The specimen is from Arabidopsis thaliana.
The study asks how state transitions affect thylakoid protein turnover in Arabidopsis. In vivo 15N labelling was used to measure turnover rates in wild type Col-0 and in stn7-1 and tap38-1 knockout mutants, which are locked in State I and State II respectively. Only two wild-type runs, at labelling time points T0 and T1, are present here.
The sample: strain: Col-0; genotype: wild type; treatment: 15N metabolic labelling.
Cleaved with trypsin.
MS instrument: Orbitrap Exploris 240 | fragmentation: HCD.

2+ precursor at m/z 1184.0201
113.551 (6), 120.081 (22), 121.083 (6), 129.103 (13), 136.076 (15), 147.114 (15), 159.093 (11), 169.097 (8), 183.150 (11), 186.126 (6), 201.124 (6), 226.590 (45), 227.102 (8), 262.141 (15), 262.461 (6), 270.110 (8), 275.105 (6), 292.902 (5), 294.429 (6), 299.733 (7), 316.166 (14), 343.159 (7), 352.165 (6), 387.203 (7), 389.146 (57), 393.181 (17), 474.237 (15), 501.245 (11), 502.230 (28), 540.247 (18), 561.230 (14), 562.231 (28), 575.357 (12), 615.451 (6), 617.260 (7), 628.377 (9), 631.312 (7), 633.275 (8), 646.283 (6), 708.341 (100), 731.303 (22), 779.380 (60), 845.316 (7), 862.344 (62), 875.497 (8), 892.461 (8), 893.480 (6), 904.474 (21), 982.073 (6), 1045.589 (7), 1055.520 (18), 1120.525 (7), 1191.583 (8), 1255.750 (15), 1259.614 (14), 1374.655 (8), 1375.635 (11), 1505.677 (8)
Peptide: (pyro)-QYNLDNMMDGFYIAPAFMDK
Estimated confidence: 99%
Explained intensity: 67% | Bond coverage: 16 of 19 | Observed mass: 2366.026 Da | Stretches of unproven order: Q1-Y2, G10-F11, P15-A16
Ions assigned: imm F = 120.081, imm F M+1 = 121.083, y1-H2O = 129.103, imm Y = 136.076, y1 = 147.114, int(AP) = 169.097, y2 = 262.141, b2 = 275.105, int(PAF) = 316.166, int(APAF) = 387.203, b3 = 389.146, y3 = 393.181, a4 = 474.237, b4 = 502.230, y4 = 540.247, int(PAFMD) = 562.231, b5 = 617.260, y6 = 708.341, b6 = 731.303, y7 = 779.380, b7-NH3 = 845.316, b7 = 862.344, y8 = 892.461, y9 = 1055.520, y11 = 1259.614, y12 = 1374.655, y13 = 1505.677